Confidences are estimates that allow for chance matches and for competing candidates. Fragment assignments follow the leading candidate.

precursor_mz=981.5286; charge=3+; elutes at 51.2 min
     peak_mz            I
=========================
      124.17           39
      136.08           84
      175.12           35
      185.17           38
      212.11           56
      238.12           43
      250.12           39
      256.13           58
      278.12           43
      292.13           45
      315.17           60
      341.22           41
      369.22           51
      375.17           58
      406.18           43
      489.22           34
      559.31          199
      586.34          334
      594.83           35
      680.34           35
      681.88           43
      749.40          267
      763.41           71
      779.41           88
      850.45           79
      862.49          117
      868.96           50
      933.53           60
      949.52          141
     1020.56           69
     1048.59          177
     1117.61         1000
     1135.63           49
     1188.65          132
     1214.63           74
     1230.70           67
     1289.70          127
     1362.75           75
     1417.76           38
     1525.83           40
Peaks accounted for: 175.12: y1 +R; 586.34: y5; 749.40: y6 +Y; 862.49: y7 +I; 933.53: y8 +A; 1020.56: y9 +S; 1117.61: y10 +P; 559.31: y10++; 1188.65: y11 +A; 594.83: y11++; 1289.70: y12 +T; 1417.76: y13 +Q; 680.34: b6; 779.41: b7 +V; 850.45: b8 +A; 949.52: b9 +V; 1048.59: b10 +V; 1135.63: b11 +S; 1362.75: b13 +IN; 681.88: b13++; 1525.83: b14 +Y; 763.41: b14++; 1230.70: b12-H2O; 868.96: b16-H2O++; 185.17: a2; 238.12: APS-H2O internal; 250.12: NY-CO internal; 256.13: APS internal; 278.12: NY internal; 292.13: YQ internal; 315.17: SIN internal; 369.22: PSAI internal; 406.18: NYQ internal; 136.08: imm Y
Possible identities:
  LVNDTHVAVVSINYQTAPSAIYPSQVR - 99%
Mods: none
Precursor mass error: +11.6 ppm
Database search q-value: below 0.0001
Taxon: Leuconostoc gasicomitatum

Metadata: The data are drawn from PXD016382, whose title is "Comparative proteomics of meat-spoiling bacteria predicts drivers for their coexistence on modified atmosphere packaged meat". Recorded for this sample: material: bacterial cells; medium: meat simulation medium; time: exponential growth phase. The digesting enzyme was trypsin. Mass spectrometer Q Exactive HF-X, fragmentation HCD.